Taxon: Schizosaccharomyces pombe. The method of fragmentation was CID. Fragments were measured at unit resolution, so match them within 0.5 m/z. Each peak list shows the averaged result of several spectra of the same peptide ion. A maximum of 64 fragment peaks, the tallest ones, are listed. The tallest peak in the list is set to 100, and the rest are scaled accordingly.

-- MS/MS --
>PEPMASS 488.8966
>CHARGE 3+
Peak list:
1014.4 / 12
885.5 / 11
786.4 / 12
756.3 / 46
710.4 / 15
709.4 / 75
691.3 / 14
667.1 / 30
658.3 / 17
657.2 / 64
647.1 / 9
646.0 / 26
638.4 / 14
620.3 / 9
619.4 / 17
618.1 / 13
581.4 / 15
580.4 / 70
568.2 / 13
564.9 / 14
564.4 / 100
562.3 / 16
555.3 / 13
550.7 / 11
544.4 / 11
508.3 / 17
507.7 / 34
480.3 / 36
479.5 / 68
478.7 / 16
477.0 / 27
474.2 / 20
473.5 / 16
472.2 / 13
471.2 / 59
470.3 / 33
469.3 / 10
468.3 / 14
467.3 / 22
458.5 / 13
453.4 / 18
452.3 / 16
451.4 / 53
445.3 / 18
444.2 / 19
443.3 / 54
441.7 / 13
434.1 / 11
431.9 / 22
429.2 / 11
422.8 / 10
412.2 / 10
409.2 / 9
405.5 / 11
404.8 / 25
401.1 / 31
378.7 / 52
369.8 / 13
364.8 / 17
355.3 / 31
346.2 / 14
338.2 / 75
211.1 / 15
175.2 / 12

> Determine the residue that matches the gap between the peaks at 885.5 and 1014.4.
The gap is 128.9, which matches glutamate (E), residue mass 129.0.

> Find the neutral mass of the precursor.
1463.668 Da, which is the difference m/z − 1.00728 multiplied by 3.

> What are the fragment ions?
175.2 y(1) +R
338.2 y(2) +Y
451.4 y(3) +L
580.4 y(4) +E
709.4 y(5) +E
355.3 y(5)²⁺
404.8 y(6)²⁺ +V
478.7 y(7)²⁺ +F
657.2 b(6)
756.3 b(7) +V
378.7 b(7)²⁺
885.5 b(8) +E
443.3 b(8)²⁺
1014.4 b(9) +E
507.7 b(9)²⁺
564.4 b(10)²⁺ +L
646.0 b(11)²⁺ +Y
691.3 y(5)-H2O
369.8 b(7)-H2O²⁺
562.3 y(4)-H2O or y(9)-H2O²⁺
452.3 y(3) 13C
581.4 y(4) 13C
658.3 b(6) 13C
710.4 y(5) 13C

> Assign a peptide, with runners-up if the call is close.
1. AHDDAFVEELYR (0.99)